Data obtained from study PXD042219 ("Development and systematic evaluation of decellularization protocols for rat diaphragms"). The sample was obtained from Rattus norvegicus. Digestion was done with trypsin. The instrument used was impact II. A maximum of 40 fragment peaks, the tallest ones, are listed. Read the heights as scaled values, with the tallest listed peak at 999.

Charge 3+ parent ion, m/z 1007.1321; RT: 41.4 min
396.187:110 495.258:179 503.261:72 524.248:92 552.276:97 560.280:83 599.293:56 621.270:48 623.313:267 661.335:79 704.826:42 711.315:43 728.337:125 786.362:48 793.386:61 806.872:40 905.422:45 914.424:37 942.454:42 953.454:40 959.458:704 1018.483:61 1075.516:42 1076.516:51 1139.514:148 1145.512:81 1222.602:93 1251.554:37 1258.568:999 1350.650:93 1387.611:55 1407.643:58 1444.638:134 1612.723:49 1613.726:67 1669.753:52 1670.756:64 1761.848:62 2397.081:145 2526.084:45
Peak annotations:
503.261 → y5
560.280 → y6
661.335 → y7
959.458 → y10
1145.512 → y12
1258.568 → y13
1387.611 → y14
1444.638 → y15
1612.723 → y17
806.872 → y17^2+
1669.753 → y18
2397.081 → y25
396.187 → b5
495.258 → b6
552.276 → b7
623.313 → b8
793.386 → b10
1018.483 → b12
1075.516 → b13
1222.602 → b14
1350.650 → b15
1407.643 → b16
1761.848 → b20
621.270 → y13-NH3^2+
1076.516 → b13 iso1
1613.726 → y17 iso1
1670.756 → y18 iso1
Peptide: GPP[Oxidation]GAVGAP[Oxidation]GPQGFQGPAGEP[Oxidation]GEP[Oxidation]GQTGP[Oxidation]AGSR (likely, 70%)
Precursor neutral mass: 3018.374 Da